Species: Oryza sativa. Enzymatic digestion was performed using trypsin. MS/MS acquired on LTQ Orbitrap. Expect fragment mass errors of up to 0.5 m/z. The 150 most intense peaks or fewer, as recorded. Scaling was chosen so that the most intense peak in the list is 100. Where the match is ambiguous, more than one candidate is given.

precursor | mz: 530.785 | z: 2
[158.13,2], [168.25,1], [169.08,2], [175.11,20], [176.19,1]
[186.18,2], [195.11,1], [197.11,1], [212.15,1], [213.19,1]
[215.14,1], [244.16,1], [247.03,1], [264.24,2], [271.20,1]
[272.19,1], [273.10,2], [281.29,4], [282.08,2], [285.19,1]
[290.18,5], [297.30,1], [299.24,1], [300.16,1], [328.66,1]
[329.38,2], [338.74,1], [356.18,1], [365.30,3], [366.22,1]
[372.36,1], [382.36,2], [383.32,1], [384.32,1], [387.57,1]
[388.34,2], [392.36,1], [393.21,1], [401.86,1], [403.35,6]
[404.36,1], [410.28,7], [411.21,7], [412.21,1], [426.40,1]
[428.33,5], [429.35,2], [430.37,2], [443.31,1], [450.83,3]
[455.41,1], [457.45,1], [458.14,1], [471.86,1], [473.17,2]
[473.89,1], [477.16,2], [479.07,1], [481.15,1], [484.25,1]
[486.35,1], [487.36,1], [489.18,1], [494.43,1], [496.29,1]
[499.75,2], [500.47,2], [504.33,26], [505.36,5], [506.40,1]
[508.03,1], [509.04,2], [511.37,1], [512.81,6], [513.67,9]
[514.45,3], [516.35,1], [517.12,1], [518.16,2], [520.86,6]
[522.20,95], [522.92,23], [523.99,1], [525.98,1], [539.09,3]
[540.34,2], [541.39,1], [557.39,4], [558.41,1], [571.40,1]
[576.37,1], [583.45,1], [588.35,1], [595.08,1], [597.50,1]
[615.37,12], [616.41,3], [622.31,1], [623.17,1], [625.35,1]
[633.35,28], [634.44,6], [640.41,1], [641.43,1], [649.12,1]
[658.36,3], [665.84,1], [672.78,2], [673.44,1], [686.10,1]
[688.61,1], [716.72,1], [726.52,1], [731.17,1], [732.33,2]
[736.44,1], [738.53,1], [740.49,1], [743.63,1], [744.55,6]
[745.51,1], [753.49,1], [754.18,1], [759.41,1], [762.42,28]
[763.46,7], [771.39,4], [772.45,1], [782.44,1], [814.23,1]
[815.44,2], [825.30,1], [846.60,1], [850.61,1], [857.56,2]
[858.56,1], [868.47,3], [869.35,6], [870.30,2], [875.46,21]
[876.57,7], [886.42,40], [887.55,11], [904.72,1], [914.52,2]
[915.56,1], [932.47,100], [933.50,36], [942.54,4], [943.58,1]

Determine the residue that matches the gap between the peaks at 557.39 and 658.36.
Spacing 100.97 -> threonine (T), residue mass 101.05.

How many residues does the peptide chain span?
9 residues.

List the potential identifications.
KGLEETLDR (confidence 0.99)

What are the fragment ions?
y1 175.11; b3-18 281.29; y2 290.18; y3 403.35; y3 iso1 404.36; b4-18 410.28; b4 428.33; y4 504.33; y4 iso1 505.36; prec-18(2+) 522.20; b5 557.39; b5 iso1 558.41; y5-18 615.37; y5 633.35; y5 iso1 634.44; b6 658.36; y6 762.42; y6 iso1 763.46; b7 771.39; b7 iso1 772.45; b8-18 868.47; b8-17 869.35; b8-17 iso1 870.30; y7 875.46; y7 iso1 876.57; b8 886.42; b8 iso1 887.55; y8-18 914.52; y8-18 iso1 915.56; y8 932.47; y8 iso1 933.50

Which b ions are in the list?
b4, b5, b6, b7 and b8.

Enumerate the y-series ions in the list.
y1, y2, y3, y4, y5, y6, y7 and y8.

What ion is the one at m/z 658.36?
That peak, m/z 658.36, is b6: the first 6 residues (KGLEET), charge 1+.